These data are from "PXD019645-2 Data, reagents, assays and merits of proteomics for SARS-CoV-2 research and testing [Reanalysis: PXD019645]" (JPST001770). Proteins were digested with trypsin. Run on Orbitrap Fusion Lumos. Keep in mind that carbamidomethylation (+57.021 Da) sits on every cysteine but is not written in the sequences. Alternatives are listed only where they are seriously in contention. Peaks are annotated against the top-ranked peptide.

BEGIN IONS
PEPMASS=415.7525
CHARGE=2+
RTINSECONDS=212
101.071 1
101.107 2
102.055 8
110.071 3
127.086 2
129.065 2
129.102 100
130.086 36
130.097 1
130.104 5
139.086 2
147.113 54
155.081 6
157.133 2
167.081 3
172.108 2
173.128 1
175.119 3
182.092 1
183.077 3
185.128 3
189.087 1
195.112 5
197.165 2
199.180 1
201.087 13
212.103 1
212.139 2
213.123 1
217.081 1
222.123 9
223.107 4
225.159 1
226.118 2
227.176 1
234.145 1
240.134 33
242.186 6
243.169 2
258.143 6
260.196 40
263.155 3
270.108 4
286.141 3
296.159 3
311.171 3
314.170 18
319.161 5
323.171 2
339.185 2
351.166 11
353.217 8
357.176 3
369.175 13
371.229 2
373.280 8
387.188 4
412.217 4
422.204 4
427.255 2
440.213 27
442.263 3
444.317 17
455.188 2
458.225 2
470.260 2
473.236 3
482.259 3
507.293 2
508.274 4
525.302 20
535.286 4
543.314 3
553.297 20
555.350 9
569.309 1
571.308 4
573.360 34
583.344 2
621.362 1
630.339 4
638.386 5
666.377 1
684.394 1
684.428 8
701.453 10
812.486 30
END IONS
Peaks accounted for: 147.113 y1 +K; 260.196 y2 +L; 373.280 y3 +I; 444.317 y4 +A; 573.360 y5 +E; 701.453 y6 +K; 258.143 b2 +EK; 387.188 b3 +E; 458.225 b4 +A; 571.308 b5 +I; 684.394 b6 +L; 129.102 y1-H2O; 130.086 y1-NH3; 242.186 y2-H2O; 243.169 y2-NH3; 555.350 y5-H2O; 684.428 y6-NH3; 240.134 b2-H2O; 369.175 b3-H2O; 440.213 b4-H2O; 553.297 b5-H2O; 666.377 b6-H2O; 102.055 a1; 543.314 a5; 157.133 internal-AI-CO; 183.077 internal-EA-H2O; 185.128 internal-AI; 199.180 internal-IL-CO; 201.087 internal-EA; 227.176 internal-IL; 296.159 internal-EAI-H2O; 314.170 internal-EAI; 427.255 internal-EAIL; 442.263 internal-KEAI; 101.107 immonium K; 130.104 y1-H2O M+1
Candidates: {"EKEAILK": "50%", "EKEALIK": "50%"}
Mass alone cannot separate the I and L versions.